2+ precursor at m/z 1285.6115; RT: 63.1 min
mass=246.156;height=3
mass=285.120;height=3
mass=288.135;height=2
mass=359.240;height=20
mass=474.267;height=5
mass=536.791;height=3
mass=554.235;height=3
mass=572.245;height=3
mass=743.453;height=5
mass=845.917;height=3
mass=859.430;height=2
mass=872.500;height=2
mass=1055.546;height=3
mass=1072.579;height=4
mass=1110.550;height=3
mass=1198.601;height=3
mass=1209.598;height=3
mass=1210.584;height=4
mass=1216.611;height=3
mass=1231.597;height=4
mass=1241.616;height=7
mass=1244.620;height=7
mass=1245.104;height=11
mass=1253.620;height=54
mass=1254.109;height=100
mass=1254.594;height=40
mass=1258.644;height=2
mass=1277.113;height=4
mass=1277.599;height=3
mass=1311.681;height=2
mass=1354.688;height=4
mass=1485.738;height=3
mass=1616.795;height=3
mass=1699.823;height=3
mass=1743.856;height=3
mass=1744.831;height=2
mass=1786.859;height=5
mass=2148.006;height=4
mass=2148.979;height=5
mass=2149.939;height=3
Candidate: WTNSTISM(ox)MMLGEAEEIRDIAR, 70%; or WTNSTISMM(ox)MLGEAEEIRDIAR, 15%
Localization is not certain.
Precursor neutral mass: 2569.208 Da
What each peak is, assuming the first:
m/z 246.156: y2
m/z 288.135: b2
m/z 359.240: y3
m/z 474.267: y4
m/z 572.245: b5-H2O
m/z 743.453: y6
m/z 872.500: y7
m/z 1055.546: y9-NH3
m/z 1072.579: y9
m/z 1241.616: y11-NH3
m/z 1258.644: y11
m/z 1354.688: y12-NH3
m/z 1485.738: y13-NH3
m/z 1616.795: y14-NH3

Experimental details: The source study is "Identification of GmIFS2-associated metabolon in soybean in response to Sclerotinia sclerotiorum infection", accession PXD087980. Source species: Glycine max. Sample details: strain: Williams 82; material: stem; genotype: GmIFS2-YFP transgenic; treatment: Sclerotinia sclerotiorum infection; extract: anti-GFP co-immunoprecipitation. Proteins were digested with trypsin. Tandem mass spectra were obtained on Q Exactive.